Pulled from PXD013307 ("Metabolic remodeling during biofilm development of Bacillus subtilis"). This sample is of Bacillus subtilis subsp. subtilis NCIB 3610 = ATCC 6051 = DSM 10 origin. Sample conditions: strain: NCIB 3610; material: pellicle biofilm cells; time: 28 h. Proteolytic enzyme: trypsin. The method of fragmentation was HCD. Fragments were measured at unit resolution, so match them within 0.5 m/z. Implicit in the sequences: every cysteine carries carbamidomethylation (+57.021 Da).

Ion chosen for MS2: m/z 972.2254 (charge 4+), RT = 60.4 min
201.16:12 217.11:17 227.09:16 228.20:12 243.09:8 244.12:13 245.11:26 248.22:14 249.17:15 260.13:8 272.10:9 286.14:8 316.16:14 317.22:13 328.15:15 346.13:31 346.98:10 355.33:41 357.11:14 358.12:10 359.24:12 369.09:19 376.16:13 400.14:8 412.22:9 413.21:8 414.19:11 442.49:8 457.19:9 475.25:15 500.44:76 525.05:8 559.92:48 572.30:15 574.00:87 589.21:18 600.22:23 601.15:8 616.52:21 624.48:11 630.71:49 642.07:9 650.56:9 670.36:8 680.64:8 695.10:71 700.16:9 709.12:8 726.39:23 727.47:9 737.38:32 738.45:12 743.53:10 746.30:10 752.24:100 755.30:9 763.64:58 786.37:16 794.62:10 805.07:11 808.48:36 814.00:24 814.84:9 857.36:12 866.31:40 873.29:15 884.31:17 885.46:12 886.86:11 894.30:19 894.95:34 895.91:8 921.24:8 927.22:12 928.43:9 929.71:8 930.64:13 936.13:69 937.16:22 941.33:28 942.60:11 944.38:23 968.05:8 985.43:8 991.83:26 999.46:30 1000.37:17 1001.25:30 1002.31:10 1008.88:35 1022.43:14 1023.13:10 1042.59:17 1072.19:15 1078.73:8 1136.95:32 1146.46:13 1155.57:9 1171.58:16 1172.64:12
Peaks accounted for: 248.22 -> y2 +TK, 376.16 -> y3 +Q, 475.25 -> y4 +V, 589.21 -> y5 +N, 726.39 -> y6 +H, 1171.58 -> y10, 763.64 -> y13^2 +PEQ, 936.13 -> y16^2 +PFT, 1078.73 -> y19^2 +GVE, 414.19 -> b3 +RAW, 600.22 -> b4 +W, 737.38 -> b5 +H, 999.46 -> b7 +FD, 500.44 -> b7^2, 1146.46 -> b8 +F, 574.00 -> b8^2, 695.10 -> b10^2 +LE, 808.48 -> b12^2 +NL, 1008.88 -> b16^2, 359.24 -> y3-NH3, 572.30 -> y5-NH3 or a4, 968.05 -> parent-H2O^4, 601.15 -> b4+i, 727.47 -> y6+i, 738.45 -> b5+i, 1000.37 -> b7+i, 1172.64 -> y10+i
Top hit: RAWWHFDFLENLDGVEPFTPEQGIQFHNVQTK [near certain, 99%]
Modifications: none | Chemical formula: C181H253N47O50 | Calculated monoisotopic mass: 3884.8699 Da | Error: +0.7 ppm | Share of listed intensity explained: 38% | Bonds covered: 16 of 31 | From protein: Uncharacterized protein YxjG (yxjG, P42318) | Protein's organism: Bacillus subtilis | Stretches of unproven order: R1-W3, F6-D7, L9-E10, N11-L12, G14-E16, P17-T19, P20-Q22, G23-F26, T31-K32